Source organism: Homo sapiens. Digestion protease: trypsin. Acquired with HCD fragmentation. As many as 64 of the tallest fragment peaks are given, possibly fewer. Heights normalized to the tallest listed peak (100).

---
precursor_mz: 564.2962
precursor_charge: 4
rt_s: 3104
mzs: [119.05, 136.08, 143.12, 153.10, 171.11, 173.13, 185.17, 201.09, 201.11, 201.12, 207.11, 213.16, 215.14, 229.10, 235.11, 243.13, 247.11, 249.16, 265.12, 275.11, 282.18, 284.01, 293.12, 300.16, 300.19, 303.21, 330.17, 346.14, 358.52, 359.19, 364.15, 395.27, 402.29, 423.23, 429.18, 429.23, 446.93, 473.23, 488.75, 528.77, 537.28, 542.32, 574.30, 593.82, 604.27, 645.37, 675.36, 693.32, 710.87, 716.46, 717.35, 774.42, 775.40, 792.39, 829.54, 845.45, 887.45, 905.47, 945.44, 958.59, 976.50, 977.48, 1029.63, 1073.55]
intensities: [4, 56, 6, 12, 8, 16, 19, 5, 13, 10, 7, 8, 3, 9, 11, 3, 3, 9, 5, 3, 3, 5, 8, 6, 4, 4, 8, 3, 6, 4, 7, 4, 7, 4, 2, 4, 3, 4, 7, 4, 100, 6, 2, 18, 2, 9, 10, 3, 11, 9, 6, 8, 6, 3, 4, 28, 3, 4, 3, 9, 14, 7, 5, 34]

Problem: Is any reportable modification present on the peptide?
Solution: No, none to report.

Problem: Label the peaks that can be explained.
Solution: 303.21 y2 +RK; 402.29 y3 +V; 645.37 y5 +NE; 774.42 y6 +E; 845.45 y7 +A; 423.23 y7^2; 976.50 y8 +M; 488.75 y8^2; 1073.55 y9 +P; 537.28 y9^2; 358.52 y9^3; 593.82 y10^2 +L; 675.36 y11^2 +Y; 710.87 y12^2 +A; 213.16 b2 +VI; 300.19 b3 +S; 542.32 b5 +LE; 905.47 b8 +YEA; 528.77 y9-17^2; 282.18 b3-18; 395.27 b4-18; 887.45 b8-18; 185.17 a2; 173.13 int. IS-28; 201.09 int. EA; 201.11 int. PM-28; 201.12 int. IS; 207.11 int. AY-28; 215.14 int. LE-28; 229.10 int. PM; 235.11 int. AY; 243.13 int. LE; 265.12 int. EY-28; 275.11 int. EY-18; 293.12 int. EY; 330.17 int. SLE; 346.14 int. YEA-18; 364.15 int. YEA; 429.18 int. PMAE; 136.08 Imm-Y

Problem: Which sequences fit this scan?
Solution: VISLEYEAYLPMAENEVRK
Assignment confidence: high